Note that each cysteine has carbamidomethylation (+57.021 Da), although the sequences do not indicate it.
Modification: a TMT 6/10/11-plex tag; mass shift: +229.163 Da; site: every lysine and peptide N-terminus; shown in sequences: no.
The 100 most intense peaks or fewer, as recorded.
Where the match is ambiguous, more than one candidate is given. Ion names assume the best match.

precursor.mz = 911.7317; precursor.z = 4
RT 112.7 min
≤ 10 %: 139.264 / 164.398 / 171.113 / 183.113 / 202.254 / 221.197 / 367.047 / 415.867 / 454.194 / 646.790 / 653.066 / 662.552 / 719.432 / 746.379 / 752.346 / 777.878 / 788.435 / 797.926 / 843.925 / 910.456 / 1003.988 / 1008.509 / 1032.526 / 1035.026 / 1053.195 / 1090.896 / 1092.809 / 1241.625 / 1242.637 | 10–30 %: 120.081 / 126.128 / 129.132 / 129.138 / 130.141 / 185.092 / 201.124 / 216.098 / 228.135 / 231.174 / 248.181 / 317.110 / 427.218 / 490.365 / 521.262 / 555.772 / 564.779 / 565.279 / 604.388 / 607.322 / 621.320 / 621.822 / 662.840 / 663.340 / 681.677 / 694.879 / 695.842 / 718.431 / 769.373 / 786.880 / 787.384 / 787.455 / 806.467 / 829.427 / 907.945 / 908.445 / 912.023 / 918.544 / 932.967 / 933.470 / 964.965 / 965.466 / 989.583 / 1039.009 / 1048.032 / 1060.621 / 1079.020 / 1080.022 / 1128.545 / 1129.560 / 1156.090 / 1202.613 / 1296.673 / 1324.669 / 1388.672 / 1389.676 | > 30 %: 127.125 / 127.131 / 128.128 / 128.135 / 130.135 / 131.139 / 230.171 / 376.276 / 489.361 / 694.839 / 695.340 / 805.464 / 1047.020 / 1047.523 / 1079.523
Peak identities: 126.128 reporter, 127.125 reporter, 127.131 reporter, 128.128 reporter, 128.135 reporter, 129.132 reporter, 129.138 reporter, 130.135 reporter, 130.141 reporter, 131.139 reporter, 171.113 VA internal, 183.113 SL-H2O internal, 185.092 PS internal, 201.124 SL internal, 216.098 SQ internal, 228.135 NL internal, 230.171 intact tag, 231.174 intact tag M+1, 317.110 SND internal, 376.276 y1, 427.218 PSLE internal, 489.361 y2, 490.365 y2 M+1, 521.262 b8 2+, 555.772 b9-H2O 2+, 564.779 b9 2+, 565.279 b9 2+ M+1, 604.388 y3, 621.320 b10 2+, 621.822 b10 2+ M+1, 694.839 b11 2+, 695.340 b11 2+ M+1, 695.842 b11 2+ M+2, 718.431 y4, 719.432 y4 M+1, 777.878 b13-H2O 2+, 786.880 b13 2+, 787.384 b13 2+ M+1, 787.455 y5-H2O, 788.435 y5-NH3, 805.464 y5, 806.467 y5 M+1, 907.945 b15 2+, 908.445 b15 2+ M+1, 918.544 y6, 964.965 b16 2+, 965.466 b16 2+ M+1, 989.583 y7, 1060.621 y8, 1079.020 b18 2+, 1079.523 b18 2+ M+1, 1080.022 b18 2+ M+2, 1128.545 b9, 1241.625 b10, 1242.637 b10 M+1, 1324.669 b11-CH4SO, 1388.672 b11, 1389.676 b11 M+1
Likeliest peptide: RSYSSSSGSLM[Oxidation]PSLENLDLSQVAAISNDLK
Assignment confidence: 0.99
Not ruled out: nothing close
Mods: oxidation on M11
Matched intensity: 73%
Bond coverage: 16 of 29
From protein: Neurofilament light polypeptide (Nefl, P08551)
Protein positions: 55-84
Organism: Mus musculus
Precursor neutral mass: 3642.898 Da
Residues the ladder does not order: R1-G8, P12-S13, L14-E15, L17-D18, L19-V22

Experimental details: This sample is of Mus musculus origin. Proteins were subjected to digestion with trypsin. MS/MS acquired on Orbitrap Fusion Lumos.